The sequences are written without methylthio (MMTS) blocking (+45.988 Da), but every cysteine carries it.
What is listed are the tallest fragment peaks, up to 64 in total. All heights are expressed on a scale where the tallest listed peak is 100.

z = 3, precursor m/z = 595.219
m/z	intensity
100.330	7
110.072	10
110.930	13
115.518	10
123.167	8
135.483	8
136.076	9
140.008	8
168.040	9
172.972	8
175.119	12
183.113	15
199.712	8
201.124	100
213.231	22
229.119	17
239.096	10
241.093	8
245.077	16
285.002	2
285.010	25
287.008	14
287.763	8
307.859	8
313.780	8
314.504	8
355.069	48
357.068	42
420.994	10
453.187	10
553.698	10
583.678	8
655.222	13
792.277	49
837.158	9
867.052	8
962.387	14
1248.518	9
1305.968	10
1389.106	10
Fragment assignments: [(110.07, "Imm-H"), (175.12, "y1"), (201.12, "a2"), (229.12, "b2"), (453.19, "y7^2+"), (655.22, "y5"), (792.28, "y6"), (962.39, "y8")]
Proposed sequence: DLDECAEGLHDCESR
Probability correct: 90%
Could also be: n/a
Modified residues: only the fixed ones; Elemental formula: C67H106N20O29S4; Theoretical neutral mass: 1782.6317 Da; Bond coverage: 6 of 14; Protein match: Fibrillin-2 (Fbn2, Q61555); Location: 2287-2301; Protein's organism: Mus musculus; Neutral mass: 1782.635 Da; Residues the ladder does not order: D1-L2, D3-E7, D11-S14

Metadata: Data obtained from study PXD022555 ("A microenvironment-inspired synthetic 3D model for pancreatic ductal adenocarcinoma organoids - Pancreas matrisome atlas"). The sample derives from Mus musculus. Experimental condition: strain: C57BL/6; material: pancreas; health: normal; extract: extracellular matrix proteins. The protease used was trypsin. The mass spectrometer was Q Exactive HF-X.